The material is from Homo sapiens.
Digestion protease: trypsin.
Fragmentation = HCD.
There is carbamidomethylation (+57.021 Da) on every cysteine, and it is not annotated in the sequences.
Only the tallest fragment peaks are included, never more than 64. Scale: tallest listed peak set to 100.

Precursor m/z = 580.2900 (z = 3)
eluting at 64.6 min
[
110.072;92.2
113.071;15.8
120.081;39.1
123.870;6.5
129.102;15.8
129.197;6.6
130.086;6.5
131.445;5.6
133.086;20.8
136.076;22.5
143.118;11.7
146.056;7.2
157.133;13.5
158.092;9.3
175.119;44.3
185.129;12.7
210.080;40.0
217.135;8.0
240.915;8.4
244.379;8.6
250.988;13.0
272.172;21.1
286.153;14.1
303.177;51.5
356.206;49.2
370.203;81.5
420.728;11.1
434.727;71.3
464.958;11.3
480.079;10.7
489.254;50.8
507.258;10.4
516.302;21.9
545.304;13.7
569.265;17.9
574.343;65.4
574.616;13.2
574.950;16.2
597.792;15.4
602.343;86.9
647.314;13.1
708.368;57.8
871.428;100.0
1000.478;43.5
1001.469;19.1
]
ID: RFGQIHEYYLEQR
Confidence: 0.90
Alternative assignments: n/a
Modifications: none; Elemental formula: C79H115N23O22; Monoisotopic mass: 1737.8587 Da; Intensity explained: 72%; Protein: Testis-specific Y-encoded-like protein 6 (TSPYL6, Q8N831); Protein positions: 229-241; Protein's organism: Homo sapiens; Observed mass: 1737.848 Da; Order not fixed by the main ion series: R1-Q4, L10-E11
Fragment annotation:
[
110.072;92.2 H immonium
113.071;15.8 none
120.081;39.1 F immonium
123.870;6.5 none
129.102;15.8 none
129.197;6.6 none
130.086;6.5 none
131.445;5.6 none
133.086;20.8 none
136.076;22.5 Y immonium
143.118;11.7 none
146.056;7.2 none
157.133;13.5 none
158.092;9.3 y1-17
175.119;44.3 y1
185.129;12.7 none
210.080;40.0 none
217.135;8.0 none
240.915;8.4 none
244.379;8.6 none
250.988;13.0 none
272.172;21.1 none
286.153;14.1 y2-17
303.177;51.5 y2
356.206;49.2 none
370.203;81.5 b6^2
420.728;11.1 none
434.727;71.3 b7^2
464.958;11.3 none
480.079;10.7 none
489.254;50.8 b4
507.258;10.4 b8-18^2
516.302;21.9 none
545.304;13.7 y4
569.265;17.9 y8^2
574.343;65.4 a5
574.616;13.2 parent-17^3
574.950;16.2 parent-17^3 M+1
597.792;15.4 b9^2
602.343;86.9 b5
647.314;13.1 none
708.368;57.8 y5
871.428;100.0 y6
1000.478;43.5 y7
1001.469;19.1 none
]